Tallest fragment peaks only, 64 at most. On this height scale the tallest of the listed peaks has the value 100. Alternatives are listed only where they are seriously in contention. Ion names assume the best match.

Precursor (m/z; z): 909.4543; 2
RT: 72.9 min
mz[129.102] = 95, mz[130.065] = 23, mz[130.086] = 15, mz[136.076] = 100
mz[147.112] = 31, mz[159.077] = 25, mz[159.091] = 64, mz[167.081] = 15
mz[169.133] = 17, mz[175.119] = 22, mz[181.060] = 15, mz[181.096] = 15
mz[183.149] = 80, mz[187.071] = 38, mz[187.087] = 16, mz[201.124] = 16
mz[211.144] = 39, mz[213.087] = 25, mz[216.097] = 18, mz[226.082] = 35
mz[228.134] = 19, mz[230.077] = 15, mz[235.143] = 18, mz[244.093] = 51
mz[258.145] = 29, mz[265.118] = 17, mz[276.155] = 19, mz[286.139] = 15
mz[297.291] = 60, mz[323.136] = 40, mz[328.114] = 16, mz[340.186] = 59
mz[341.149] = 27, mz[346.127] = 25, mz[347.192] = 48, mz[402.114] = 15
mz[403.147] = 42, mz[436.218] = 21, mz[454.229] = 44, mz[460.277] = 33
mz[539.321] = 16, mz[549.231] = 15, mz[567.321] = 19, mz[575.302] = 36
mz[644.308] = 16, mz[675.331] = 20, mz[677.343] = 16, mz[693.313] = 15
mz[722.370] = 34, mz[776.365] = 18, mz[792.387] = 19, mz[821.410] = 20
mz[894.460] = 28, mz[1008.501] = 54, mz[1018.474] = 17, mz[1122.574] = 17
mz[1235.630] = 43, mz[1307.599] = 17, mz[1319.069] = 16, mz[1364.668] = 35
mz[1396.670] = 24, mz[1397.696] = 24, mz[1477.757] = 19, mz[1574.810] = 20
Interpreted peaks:
  129.102 y1-H2O
  130.086 y1-NH3
  147.112 y1
  216.097 a2
  226.082 b2-H2O
  244.093 b2
  258.145 y2-H2O
  276.155 y2
  323.136 b3-H2O
  340.186 internal PLE
  341.149 b3
  347.192 y3
  436.218 b4-H2O
  454.229 b4
  460.277 y4
  575.302 y5
  722.370 y6
  792.387 b7-H2O
  894.460 y8
  1008.501 y9
  1235.630 y11
  1364.668 y12
  1477.757 y13
  1574.810 y14
Putative peptide: ENPLENLNTAFDIAEK
Estimated confidence: very likely
Formula: C79H124N20O29 | Calculated mass: 1816.8843 Da | Mass error: +5.4 ppm | Intensity explained: 46% | Bond coverage: 12 of 15 | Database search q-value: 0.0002 | From protein: F-actin cross-linking protein (RRG08_054360, A0AAE1B499) | Position in protein: 251-266 | Species: Elysia crispata | Order not shown by the fragments: E1-N2, N6-L7, T9-A10

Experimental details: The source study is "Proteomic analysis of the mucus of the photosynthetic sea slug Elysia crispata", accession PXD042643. Biological source: Elysia crispata. Recorded for this sample: material: mucus; time: adult. Digestion: trypsin. The mass spectrometer used was Q Exactive, with HCD as the fragmentation method.